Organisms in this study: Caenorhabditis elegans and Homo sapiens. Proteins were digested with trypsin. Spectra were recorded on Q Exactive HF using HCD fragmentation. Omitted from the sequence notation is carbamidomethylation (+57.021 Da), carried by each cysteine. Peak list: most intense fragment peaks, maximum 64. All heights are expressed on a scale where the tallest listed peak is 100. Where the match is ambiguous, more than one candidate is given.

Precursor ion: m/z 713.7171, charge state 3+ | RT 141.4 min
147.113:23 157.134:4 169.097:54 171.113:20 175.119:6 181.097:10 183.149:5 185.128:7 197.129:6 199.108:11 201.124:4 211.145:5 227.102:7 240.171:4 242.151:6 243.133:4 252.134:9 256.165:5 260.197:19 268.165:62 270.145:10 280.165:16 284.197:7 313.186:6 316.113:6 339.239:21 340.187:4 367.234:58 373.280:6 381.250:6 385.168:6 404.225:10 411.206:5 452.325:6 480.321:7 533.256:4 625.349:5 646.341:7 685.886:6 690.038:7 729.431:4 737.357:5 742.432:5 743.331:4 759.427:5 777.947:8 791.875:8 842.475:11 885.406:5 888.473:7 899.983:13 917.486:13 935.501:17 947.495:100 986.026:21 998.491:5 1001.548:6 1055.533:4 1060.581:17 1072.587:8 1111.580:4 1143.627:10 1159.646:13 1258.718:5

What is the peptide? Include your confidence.
* APTADEAIGNLRDAEELLIK 99%

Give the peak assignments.
- y1, 147.113
- b2, 169.097
- a3, 242.151
- b3-H2O, 252.134
- y2, 260.197
- b3, 270.145
- internal ADE, 316.113
- y3, 373.280
- y12++, 685.886
- y19+++, 690.038
- y13++, 742.432
- y14++, 777.947
- y15++, 842.475
- y16++, 899.983
- y17++, 935.501
- y18++, 986.026
Further peaks fit a co-eluting peptide: VAIAALEILQEEK, 2+, precursor 713.91. Ions: b2 171.113, b3 284.197, y4 533.256, y5 646.341, y6 759.427, y7 888.473, y8 1001.548, y9 1072.587, y10 1143.627